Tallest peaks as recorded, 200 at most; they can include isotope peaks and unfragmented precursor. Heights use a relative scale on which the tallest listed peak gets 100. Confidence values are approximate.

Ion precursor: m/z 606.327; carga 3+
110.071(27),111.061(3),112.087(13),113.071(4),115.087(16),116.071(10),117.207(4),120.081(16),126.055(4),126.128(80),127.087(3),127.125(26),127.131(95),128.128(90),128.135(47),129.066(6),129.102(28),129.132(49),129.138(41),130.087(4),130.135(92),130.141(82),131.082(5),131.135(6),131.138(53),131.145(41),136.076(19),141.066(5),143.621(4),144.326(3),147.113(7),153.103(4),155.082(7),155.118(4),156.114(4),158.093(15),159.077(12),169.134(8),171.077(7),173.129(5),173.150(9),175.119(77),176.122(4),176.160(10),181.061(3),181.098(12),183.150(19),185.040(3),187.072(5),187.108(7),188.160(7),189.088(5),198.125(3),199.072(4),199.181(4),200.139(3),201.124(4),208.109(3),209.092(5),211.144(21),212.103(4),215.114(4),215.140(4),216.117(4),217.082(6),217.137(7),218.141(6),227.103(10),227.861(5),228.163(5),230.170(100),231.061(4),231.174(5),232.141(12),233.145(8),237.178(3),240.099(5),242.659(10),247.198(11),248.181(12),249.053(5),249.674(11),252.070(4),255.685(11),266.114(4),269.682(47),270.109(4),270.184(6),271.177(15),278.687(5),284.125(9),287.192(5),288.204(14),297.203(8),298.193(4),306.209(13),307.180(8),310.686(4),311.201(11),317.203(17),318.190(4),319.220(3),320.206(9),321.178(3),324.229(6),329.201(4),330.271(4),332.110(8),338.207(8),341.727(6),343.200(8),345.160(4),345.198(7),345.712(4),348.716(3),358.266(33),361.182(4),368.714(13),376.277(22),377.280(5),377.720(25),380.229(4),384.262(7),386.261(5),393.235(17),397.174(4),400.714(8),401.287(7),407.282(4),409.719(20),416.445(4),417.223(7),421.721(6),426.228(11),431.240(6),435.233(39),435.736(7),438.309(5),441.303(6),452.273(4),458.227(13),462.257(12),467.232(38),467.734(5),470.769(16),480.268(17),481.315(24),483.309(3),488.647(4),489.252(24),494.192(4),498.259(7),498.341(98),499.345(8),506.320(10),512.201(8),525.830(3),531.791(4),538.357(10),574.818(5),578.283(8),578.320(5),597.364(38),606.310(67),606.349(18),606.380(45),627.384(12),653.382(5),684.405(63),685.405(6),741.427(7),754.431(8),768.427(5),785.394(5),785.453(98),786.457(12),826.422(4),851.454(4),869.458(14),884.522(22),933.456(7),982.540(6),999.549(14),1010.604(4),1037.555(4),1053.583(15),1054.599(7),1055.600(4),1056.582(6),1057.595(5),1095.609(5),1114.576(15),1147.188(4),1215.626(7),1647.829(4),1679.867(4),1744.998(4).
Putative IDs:
* [TMT6plex]-KPM[Oxidation]TDDVTGEPLIR - near certain, 99%
Monoisotopic mass: 1815.9603 Da; Matched intensity: 60%; Bond coverage: 13 of 13; Protein: Adenylate kinase 2 (Ak2, Q9U915); Taxon: Drosophila melanogaster
Peak annotations: immonium R-NH3 = 112.087; reporter = 126.128; reporter = 127.125; reporter = 127.131; reporter = 128.128; reporter = 128.135; reporter = 129.132; reporter = 129.138; reporter = 130.135; reporter = 130.141; internal-TG-CO = 131.082; reporter = 131.135; reporter = 131.138; reporter = 131.145; internal-TG-H2O = 141.066; y1-NH3 = 158.093; internal-TG = 159.077; internal-VT-CO = 173.129; y1 = 175.119; y1 M+1 = 176.122; internal-PL-CO = 183.150; internal-GE = 187.072; internal-TD-CO = 189.088; internal-TD-H2O = 199.072; internal-VT = 201.124; internal-EP-H2O = 209.092; internal-PL = 211.144; internal-TD = 217.082; internal-EP = 227.103; b2++ = 228.163; cleaved tag = 230.170; internal-DD = 231.061; cleaved tag M+1 = 231.174; y4++ = 249.674; internal-GEP-H2O = 266.114; y2-NH3 = 271.177; internal-GEP = 284.125; y2 = 288.204; internal-PLI = 324.229; a1 = 330.271; internal-TDD = 332.110; b4-H2O++ = 343.200; b1 = 358.266; y3-NH3 = 384.262; y7++ = 393.235; b5-H2O++ = 400.714; y3 = 401.287; b5++ = 409.719; b6-H2O++ = 458.227; b6++ = 467.232; b6++ M+1 = 467.734; y4-NH3 = 481.315; y4 = 498.341; y4 M+1 = 499.345; b3-CH4SO = 538.357; y5 = 627.384; y6 = 684.405; y6 M+1 = 685.405; b5-CH4SO = 754.431; y7-NH3 = 768.427; y7 = 785.453; y7 M+1 = 786.457; b6-CH4SO = 869.458; y8 = 884.522; b6 = 933.456; y9 = 999.549; y10 = 1114.576; y11 = 1215.626

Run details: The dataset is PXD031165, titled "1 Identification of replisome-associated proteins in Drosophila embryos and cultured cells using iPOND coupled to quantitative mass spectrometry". The sample was sourced from Drosophila melanogaster. Recorded for this sample: extract: iPOND streptavidin pull-down of EdU-labelled nascent chromatin; multiplexed conditions: EdU pulse and thymidine chase replicates. The peptides come from proteins digested with trypsin. Note that fragmentation was by HCD.